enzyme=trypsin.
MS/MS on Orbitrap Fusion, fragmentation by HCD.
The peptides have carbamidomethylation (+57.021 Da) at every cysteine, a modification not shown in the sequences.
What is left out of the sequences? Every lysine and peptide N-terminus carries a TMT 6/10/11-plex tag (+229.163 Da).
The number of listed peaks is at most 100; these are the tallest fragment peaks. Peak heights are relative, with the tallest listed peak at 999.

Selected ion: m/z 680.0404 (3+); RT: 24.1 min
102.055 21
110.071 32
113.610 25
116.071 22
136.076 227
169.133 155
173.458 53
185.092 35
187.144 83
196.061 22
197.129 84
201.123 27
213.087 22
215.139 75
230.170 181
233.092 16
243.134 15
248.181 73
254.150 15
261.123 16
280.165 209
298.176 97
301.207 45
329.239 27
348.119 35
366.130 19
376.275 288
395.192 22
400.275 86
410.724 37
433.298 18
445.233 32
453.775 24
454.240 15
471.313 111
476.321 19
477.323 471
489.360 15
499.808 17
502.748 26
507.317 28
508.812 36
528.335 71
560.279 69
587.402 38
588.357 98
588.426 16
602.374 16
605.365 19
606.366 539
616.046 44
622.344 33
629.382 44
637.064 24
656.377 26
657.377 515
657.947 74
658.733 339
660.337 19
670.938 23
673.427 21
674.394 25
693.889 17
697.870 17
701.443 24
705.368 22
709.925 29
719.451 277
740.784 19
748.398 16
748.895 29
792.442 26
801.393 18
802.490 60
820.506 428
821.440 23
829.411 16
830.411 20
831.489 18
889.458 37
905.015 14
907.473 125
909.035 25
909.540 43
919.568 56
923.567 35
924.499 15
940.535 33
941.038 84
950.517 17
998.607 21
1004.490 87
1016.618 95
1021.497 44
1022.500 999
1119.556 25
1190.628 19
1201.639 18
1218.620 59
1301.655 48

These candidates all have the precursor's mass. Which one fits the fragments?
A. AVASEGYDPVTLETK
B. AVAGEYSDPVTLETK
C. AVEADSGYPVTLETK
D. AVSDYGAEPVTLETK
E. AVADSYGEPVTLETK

(B)
The b and y ions that match come to 15 for A, 17 for B, 13 for C, 13 for D and 14 for E.

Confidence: confident
Peaks accounted for:
102.06,imm E
136.08,imm Y
169.13,int(PV-CO)
185.09,int(DP-CO)
187.14,int(TL-CO)
197.13,int(PV)
201.12,int(VT)
213.09,int(DP)
215.14,int(TL)
230.17,intact tag
243.13,int(LE)
280.17,int(PVT-H2O)
298.18,int(PVT)
301.21,b1
348.12,int(YSD-H2O)
366.13,int(YSD)
376.28,y1
400.28,b2
471.31,b3
477.32,y2
499.81,y7-H2O^2+
508.81,y7^2+
528.34,b4
588.36,y3-H2O
606.37,y3
629.38,a5
657.38,b5
701.44,y4-H2O
719.45,y4
802.49,y5-H2O
820.51,y5
889.46,b7-H2O
907.47,b7
919.57,y6
998.61,y7-H2O
1004.49,b8-H2O
1016.62,y7
1022.50,b8
1119.56,b9
1190.63,a10
1218.62,b10
1301.66,b11-H2O